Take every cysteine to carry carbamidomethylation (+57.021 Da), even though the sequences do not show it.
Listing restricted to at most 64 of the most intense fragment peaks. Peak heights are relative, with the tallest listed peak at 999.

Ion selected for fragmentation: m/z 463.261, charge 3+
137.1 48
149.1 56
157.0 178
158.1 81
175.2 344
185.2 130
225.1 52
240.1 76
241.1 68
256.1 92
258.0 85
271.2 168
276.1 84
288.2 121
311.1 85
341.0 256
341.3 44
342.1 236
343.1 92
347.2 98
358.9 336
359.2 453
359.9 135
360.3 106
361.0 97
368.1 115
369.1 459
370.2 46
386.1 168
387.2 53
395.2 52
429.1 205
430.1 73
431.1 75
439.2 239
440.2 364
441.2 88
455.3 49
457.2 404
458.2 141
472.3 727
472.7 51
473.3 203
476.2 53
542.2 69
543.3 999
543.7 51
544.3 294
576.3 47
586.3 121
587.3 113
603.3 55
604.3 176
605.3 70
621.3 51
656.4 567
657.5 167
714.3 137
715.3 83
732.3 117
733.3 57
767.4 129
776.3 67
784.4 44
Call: QEQAFQLALAIR - 0.99
Modified residues: none | Calculated monoisotopic mass: 1386.7619 Da | Bonds covered: 10 of 11 | Source protein: 5-methyltetrahydropteroyltriglutamate--homocysteine methyltransferase (metE, Q117R7) | Species: Trichodesmium erythraeum | Observed mass: 1386.761 Da
Peak assignments:
157.0  y1-H2O
175.2  y1
240.1  b2-H2O
258.0  b2
288.2  y2
359.2  y3
368.1  b3-H2O
369.1  b3-NH3
370.2  b3-NH3 M+1
386.1  b3
387.2  b3 M+1
439.2  b4-H2O
440.2  b4-NH3
441.2  b4-NH3 M+1
455.3  y4-NH3
457.2  b4
458.2  b4 M+1
472.3  y4
543.3  y5
576.3  a5
586.3  b5-H2O
604.3  b5
605.3  b5 M+1
656.4  y6
657.5  y6 M+1
714.3  b6-H2O
715.3  b6-H2O M+1
732.3  b6
733.3  b6 M+1
767.4  y7-NH3
784.4  y7

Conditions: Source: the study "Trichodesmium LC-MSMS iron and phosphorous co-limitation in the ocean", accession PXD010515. This sample is of Trichodesmium erythraeum IMS101 origin. Conditions of this sample: strain: IMS101. Digest: trypsin. Instrument used: Orbitrap Fusion. Expect fragment mass errors of up to 0.5 m/z.